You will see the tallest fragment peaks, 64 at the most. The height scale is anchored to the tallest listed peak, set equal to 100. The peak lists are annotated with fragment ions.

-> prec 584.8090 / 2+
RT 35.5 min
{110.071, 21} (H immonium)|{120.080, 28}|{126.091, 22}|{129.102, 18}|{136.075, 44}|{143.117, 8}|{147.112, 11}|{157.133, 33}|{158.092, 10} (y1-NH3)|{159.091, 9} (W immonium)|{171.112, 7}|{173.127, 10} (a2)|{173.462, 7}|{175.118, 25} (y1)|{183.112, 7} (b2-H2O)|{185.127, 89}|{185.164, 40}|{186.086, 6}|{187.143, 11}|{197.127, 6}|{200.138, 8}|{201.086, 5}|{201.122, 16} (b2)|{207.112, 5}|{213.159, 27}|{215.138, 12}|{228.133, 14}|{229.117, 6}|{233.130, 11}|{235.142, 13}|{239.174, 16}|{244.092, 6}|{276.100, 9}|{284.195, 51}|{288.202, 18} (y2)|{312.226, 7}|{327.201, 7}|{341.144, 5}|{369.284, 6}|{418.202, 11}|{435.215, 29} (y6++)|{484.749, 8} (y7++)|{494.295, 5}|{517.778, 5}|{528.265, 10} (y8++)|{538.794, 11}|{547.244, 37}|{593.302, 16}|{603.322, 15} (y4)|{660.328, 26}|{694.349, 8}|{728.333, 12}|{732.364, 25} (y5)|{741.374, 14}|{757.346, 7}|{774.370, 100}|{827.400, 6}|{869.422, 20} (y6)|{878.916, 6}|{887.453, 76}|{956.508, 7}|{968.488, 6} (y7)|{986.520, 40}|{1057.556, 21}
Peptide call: LSVHEWELR (prob. 99%)
PTMs: none; Elemental formula: C53H81N15O15; Precursor error: -0.2 ppm; Bonds covered: 7 of 8; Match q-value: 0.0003; Observed mass: 1167.603 Da

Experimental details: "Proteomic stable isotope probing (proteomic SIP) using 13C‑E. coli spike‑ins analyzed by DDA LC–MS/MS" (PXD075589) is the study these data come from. Sample details: organism: mouse gut microbiome with Escherichia coli spike-in; material: feces peptides spiked with E. coli peptides; treatment: 13C-labeled E. coli peptide spike-in; dose: 50 atom% 13C. The proteins had been digested by trypsin. Which instrument and fragmentation? Orbitrap Fusion and HCD.